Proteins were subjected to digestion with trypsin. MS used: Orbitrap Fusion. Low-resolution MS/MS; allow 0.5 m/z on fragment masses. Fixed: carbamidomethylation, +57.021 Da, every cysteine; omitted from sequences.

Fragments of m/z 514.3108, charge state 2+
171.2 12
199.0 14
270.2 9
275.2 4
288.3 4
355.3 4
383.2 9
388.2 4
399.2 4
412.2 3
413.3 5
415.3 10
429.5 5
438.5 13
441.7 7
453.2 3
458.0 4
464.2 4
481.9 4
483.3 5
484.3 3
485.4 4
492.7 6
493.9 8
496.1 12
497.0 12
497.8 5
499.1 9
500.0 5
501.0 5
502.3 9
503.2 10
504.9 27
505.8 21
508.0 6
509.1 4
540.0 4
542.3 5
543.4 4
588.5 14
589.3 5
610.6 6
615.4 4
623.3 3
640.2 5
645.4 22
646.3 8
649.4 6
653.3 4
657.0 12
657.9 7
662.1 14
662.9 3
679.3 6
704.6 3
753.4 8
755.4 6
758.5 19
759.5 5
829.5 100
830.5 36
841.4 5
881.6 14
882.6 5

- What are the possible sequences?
  VVALQEIQK 0.99

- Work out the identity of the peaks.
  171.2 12 a2
199.0 14 b2
270.2 9 b3
275.2 4 y2
288.3 4 none
355.3 4 a4
383.2 9 b4
388.2 4 y3
399.2 4 none
412.2 3 none
413.3 5 none
415.3 10 y7(2+)
429.5 5 none
438.5 13 none
441.7 7 none
453.2 3 none
458.0 4 none
464.2 4 none
481.9 4 none
483.3 5 none
484.3 3 none
485.4 4 none
492.7 6 none
493.9 8 none
496.1 12 none
497.0 12 none
497.8 5 none
499.1 9 none
500.0 5 none
501.0 5 none
502.3 9 none
503.2 10 none
504.9 27 none
505.8 21 none
508.0 6 none
509.1 4 none
540.0 4 none
542.3 5 none
543.4 4 none
588.5 14 none
589.3 5 none
610.6 6 none
615.4 4 none
623.3 3 b6-NH3
640.2 5 none
645.4 22 y5
646.3 8 y5 iso1
649.4 6 none
653.3 4 none
657.0 12 none
657.9 7 none
662.1 14 none
662.9 3 none
679.3 6 none
704.6 3 none
753.4 8 b7
755.4 6 none
758.5 19 y6
759.5 5 y6 iso1
829.5 100 y7
830.5 36 y7 iso1
841.4 5 none
881.6 14 b8
882.6 5 b8 iso1